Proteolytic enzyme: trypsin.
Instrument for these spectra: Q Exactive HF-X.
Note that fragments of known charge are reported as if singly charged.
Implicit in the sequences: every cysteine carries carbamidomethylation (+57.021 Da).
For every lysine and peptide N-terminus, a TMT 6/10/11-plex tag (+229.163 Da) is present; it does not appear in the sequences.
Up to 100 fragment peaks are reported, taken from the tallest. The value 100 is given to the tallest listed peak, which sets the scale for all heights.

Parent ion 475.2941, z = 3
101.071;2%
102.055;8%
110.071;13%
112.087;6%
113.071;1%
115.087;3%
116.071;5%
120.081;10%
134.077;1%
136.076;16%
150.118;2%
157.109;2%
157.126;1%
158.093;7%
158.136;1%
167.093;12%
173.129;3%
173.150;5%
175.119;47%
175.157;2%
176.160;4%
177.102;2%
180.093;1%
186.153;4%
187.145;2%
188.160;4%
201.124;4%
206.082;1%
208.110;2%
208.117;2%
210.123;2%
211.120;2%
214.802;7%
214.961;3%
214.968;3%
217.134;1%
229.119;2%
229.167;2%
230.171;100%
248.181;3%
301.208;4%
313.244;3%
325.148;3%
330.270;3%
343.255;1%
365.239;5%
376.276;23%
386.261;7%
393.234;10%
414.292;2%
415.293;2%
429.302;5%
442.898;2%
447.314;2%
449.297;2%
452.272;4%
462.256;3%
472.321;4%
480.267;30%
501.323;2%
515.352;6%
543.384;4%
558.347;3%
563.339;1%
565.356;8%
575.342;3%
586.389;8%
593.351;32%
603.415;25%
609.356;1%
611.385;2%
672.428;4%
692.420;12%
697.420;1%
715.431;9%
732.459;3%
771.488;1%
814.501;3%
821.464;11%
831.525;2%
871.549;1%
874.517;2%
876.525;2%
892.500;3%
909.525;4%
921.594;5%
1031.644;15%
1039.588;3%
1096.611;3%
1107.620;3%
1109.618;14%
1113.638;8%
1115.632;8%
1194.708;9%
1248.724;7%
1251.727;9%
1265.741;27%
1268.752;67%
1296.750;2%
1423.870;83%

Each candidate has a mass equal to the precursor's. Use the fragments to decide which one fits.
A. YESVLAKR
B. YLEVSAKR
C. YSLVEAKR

Choice C, YSLVEAKR.

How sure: very high, 99%
Labelled peaks: imm. E = 102.055; imm. R-NH3 = 112.087; imm. Y = 136.076; y1-H2O = 157.109; y1-NH3 = 158.093; y1 = 175.119; cleaved tag = 230.171; a1 = 365.239; b1 = 393.234; a2 = 452.272; b2-H2O = 462.256; b2 = 480.267; y2-NH3 = 515.352; internal-EAK = 558.347; a3 = 565.356; b3-H2O = 575.342; y3-NH3 = 586.389; b3 = 593.351; y3 = 603.415; b4 = 692.420; y4-NH3 = 715.431; y4 = 732.459; y5-NH3 = 814.501; b5 = 821.464; y5 = 831.525; b6 = 892.500; y7 = 1031.644; precursor = 1423.870